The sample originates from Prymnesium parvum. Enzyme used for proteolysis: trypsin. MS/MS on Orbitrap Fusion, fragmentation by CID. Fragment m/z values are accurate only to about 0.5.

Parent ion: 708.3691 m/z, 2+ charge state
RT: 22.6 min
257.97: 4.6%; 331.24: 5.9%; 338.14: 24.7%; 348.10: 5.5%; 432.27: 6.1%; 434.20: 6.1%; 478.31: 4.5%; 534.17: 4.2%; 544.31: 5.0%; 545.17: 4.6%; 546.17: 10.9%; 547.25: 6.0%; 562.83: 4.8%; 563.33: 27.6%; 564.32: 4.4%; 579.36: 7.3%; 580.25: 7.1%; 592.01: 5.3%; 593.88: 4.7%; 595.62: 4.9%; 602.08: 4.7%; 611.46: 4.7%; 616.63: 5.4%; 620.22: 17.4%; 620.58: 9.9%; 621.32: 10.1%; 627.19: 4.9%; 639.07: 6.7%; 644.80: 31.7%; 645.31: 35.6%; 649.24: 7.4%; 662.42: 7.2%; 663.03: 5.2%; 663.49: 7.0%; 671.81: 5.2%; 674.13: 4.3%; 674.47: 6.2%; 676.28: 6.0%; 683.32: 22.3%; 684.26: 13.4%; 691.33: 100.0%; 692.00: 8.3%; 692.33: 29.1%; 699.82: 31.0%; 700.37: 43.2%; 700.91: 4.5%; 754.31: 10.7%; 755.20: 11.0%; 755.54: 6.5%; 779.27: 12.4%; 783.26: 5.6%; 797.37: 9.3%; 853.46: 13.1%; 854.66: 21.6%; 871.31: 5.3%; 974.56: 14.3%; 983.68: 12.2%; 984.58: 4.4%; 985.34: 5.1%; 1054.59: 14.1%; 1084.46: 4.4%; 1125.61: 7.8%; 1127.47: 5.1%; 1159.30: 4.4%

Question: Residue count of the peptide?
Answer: It has 13 residues.

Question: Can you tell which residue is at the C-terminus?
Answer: Arginine, written R.

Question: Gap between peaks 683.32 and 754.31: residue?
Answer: They sit 70.99 apart, and that matches alanine (A) (residue mass 71.04).

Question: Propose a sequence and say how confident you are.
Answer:
  KYAAEVAHNVSAR (99%)

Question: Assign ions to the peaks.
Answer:
432.27	y4
683.32	y6 +HN
754.31	y7 +A
853.46	y8 +V
562.83	y11++ +AAE
644.80	y12++ +Y
434.20	b4
563.33	b5 +E
662.42	b6 +V
645.31	b6-NH3
546.17	y5 or b5-NH3
699.82	prec-H2O++
564.32	b5 iso1